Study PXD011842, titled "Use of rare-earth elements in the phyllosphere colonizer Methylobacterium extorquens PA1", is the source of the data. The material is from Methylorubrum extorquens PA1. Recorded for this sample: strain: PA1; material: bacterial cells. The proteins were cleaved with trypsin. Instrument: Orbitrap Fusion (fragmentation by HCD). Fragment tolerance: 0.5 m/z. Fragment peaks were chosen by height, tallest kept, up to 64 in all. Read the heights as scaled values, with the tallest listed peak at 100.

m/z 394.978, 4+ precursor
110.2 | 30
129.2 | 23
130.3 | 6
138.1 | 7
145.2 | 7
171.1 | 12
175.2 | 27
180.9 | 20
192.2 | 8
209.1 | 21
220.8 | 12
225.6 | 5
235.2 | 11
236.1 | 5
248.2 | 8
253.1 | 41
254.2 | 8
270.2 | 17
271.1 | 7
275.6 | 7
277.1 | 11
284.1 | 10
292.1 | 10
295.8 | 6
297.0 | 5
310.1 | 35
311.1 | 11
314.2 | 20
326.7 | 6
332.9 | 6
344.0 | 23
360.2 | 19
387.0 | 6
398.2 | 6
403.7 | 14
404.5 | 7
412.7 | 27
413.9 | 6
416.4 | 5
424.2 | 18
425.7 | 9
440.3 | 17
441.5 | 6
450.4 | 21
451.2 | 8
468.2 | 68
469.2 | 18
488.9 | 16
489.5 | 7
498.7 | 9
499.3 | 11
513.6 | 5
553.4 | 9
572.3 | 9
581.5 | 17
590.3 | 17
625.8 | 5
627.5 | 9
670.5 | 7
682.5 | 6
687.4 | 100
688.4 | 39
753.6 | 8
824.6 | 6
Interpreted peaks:
ion	m/z
y_1	175.2
y_3	360.2
y_5	590.3
y_5++	295.8
y_6	687.4
y_7	824.6
y_7++	412.7
y_9++	498.7
y_13+++	488.9
b_2	270.2
b_4	468.2
b_5	581.5
b_6	682.5
b_7	753.6
b_12+++	425.7
y_5-H2O	572.3
b_2-NH3	253.1
imm(H)	110.2
b_4 M+1	469.2
y_6 M+1	688.4
Proposed peptide: IRPTITAHPTEGKR
Confidence in the match: 99%
Mods: none | Formula: C68H117N23O20 | Intensity explained: 51% | Bond coverage: 11 of 13 | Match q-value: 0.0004 | Species: Methylorubrum extorquens | Residues whose order the peaks leave open: P3-T4, T10-E11